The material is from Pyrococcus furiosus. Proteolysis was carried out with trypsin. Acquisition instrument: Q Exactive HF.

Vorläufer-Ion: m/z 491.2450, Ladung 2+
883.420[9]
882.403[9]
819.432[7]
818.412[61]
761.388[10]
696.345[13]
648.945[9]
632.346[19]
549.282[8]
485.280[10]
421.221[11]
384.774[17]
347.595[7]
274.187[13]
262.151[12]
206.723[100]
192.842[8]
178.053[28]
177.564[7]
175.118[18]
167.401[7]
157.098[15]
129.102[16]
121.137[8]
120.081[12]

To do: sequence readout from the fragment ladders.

For precursor m/z 491.2450 and charge 2+: neutral mass 980.475 Da.

y ions in order from the C-terminus, measured from water plus a proton (19.018):
y1 175.118: +156.100 = R
y2 274.187: +99.069 = V
y3 421.221: +147.034 = M(+15.99)
y4 549.282: +128.061 = Q
y5 696.345: +147.063 = F
y7 882.403: +186.058 = a gap that fits A + D, or E + G (order open)
Whole peptide (MH+) minus the last y ion: 99.08 = V

Sequence with mass gaps: V[gap 186.058]FQM(ox)VR.

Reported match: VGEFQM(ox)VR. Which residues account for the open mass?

GE weighs 186.064, for the gap of 186.058.
Its calculated mass is 980.475 Da, and the precursor gives 980.475.

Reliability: firm, 99%
Assigned peaks:
- y1, 175.118
- y2, 274.187
- y3, 421.221
- y4, 549.282
- y5, 696.345
- y7, 882.403
- b2, 157.098
- y4-CH4SO, 485.280
- y5-CH4SO, 632.346
- y6-CH4SO, 761.388
- y7-CH4SO, 818.412
- a2, 129.102
- imm(F), 120.081